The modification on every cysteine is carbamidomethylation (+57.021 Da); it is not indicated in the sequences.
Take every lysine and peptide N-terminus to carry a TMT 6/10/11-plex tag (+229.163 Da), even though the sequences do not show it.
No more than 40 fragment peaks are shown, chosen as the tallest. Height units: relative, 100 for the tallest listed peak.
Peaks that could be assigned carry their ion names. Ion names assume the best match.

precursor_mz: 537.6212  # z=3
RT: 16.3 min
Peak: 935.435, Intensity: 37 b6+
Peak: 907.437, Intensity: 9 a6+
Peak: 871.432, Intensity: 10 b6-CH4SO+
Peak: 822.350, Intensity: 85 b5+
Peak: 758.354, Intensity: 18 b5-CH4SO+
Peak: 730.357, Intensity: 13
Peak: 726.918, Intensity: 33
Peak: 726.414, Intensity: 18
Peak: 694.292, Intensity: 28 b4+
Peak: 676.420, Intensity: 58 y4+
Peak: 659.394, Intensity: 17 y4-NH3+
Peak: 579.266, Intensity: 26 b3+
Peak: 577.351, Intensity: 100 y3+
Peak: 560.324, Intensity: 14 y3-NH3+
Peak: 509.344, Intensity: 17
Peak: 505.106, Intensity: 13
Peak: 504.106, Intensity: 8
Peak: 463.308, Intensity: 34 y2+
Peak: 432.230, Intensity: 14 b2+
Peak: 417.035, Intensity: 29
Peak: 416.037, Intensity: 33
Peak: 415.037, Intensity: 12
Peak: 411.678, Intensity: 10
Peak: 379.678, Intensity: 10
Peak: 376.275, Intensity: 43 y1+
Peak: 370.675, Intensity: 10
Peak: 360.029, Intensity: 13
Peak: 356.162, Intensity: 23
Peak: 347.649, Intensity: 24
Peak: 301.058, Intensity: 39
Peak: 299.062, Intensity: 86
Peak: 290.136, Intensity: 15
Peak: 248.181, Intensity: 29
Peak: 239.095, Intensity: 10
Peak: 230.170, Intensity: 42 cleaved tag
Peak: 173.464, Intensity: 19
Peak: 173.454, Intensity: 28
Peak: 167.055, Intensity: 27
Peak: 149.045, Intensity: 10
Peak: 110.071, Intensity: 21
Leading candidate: SDM[+15.9949]DQIVNSK [99%]
Modified residues: oxidation on M3
Molecular formula: C61[13C]8H117N15[15N]2O24S
Calculated mass: 1609.8387 Da
Cleavages seen: 8 of 9
Protein match: Protein Niban 1 (NIBAN1, Q9BZQ8)
Residues: 311-320
Observed mass: 1609.842 Da
Order not shown by the fragments: S1-D2

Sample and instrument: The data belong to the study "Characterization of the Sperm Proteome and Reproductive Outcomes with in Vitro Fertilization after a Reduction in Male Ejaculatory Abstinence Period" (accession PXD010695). Taxon: Homo sapiens. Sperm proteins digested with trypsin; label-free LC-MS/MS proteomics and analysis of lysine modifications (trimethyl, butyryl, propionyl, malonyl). Conditions of this sample: material: sperm from semen; clinical group: normal. Proteolysis: trypsin. Mass spectrometer: Orbitrap Fusion. Fragmentation method: HCD.